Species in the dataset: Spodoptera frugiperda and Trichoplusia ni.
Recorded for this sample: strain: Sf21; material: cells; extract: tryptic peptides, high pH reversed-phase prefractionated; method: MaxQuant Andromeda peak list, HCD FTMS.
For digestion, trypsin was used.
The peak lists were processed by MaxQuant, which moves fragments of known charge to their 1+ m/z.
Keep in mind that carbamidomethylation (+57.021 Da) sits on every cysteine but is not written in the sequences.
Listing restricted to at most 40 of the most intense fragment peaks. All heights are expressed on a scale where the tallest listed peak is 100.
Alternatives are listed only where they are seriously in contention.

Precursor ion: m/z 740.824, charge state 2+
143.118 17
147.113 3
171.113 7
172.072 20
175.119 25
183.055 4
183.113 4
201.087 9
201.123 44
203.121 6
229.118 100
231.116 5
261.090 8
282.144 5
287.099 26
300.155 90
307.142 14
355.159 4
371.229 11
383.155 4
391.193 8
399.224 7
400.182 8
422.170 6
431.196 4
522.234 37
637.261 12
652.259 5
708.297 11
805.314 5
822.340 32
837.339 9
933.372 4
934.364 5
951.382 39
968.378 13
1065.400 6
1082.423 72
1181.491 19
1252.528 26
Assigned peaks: 175.12 = y1, 391.19 = y3, 522.23 = y4, 637.26 = y5, 708.30 = y6, 822.34 = y7, 951.38 = y8, 1082.42 = y9, 1181.49 = y10, 1252.53 = y11, 229.12 = b2, 300.16 = b3, 399.22 = b4, 805.31 = y7-NH3, 933.37 = y8-H2O, 934.36 = y8-NH3, 1065.40 = y9-NH3, 282.14 = b3-H2O, 201.12 = a2, 371.23 = a4, 143.12 = int AV-CO, 171.11 = int AV, 201.09 = int EA, 203.12 = int VM-CO, 231.12 = int VM, 261.09 = int ME, 431.20 = int EAVM
Candidate: VEAVMENADMSER
Estimated confidence: secure, 99%
Mods: none
Formula: C58H97N17O24S2
Calculated monoisotopic mass: 1479.6334 Da
Intensity explained: 84%
Cleavages seen: 10 of 12
Order taken from the database: V1-E2, S11-E12